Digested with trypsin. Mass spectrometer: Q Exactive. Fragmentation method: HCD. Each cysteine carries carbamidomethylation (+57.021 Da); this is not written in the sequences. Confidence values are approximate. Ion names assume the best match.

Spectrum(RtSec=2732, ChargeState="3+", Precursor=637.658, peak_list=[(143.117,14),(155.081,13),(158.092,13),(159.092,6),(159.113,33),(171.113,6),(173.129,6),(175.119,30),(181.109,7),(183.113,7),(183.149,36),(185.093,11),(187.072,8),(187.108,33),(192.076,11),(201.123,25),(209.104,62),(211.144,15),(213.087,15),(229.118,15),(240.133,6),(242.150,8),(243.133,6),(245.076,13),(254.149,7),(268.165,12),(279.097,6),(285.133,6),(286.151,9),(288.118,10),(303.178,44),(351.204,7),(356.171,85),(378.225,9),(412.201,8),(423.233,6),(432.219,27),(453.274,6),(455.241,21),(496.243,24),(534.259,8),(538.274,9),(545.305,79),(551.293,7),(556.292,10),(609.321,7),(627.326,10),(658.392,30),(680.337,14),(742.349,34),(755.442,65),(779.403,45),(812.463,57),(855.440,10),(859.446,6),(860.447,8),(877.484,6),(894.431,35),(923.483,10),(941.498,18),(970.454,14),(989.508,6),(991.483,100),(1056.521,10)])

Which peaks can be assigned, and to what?
175.119 → y1
303.178 → y2
432.219 → y3
545.305 → y4
658.392 → y5
755.442 → y6
378.225 → y6²⁺
812.463 → y7
941.498 → y8
1056.521 → y9
209.104 → b2
356.171 → b3
455.241 → b4
556.292 → b5
627.326 → b6
742.349 → b7
855.440 → b8
970.454 → b9
158.092 → y1-NH3
286.151 → y2-NH3
538.274 → b5-H2O
609.321 → b6-H2O
181.109 → a2
155.081 → internal GP
173.129 → internal VT-CO
183.113 → internal VT-H2O
183.149 → internal PI-CO
187.072 → internal AD
201.123 → internal VT
211.144 → internal PI
229.118 → internal DL
243.133 → internal IE
245.076 → internal DE
268.165 → internal GPI
285.133 → internal HF
288.118 → internal TAD
453.274 → internal PIIE

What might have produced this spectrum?
1. AHFVTADLDEGPIIEQR | 0.99

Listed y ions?
y1, y2, y3, y4, y5, y6, y7, y8 and y9.

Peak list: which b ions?
b2, b3, b4, b5, b6, b7, b8 and b9.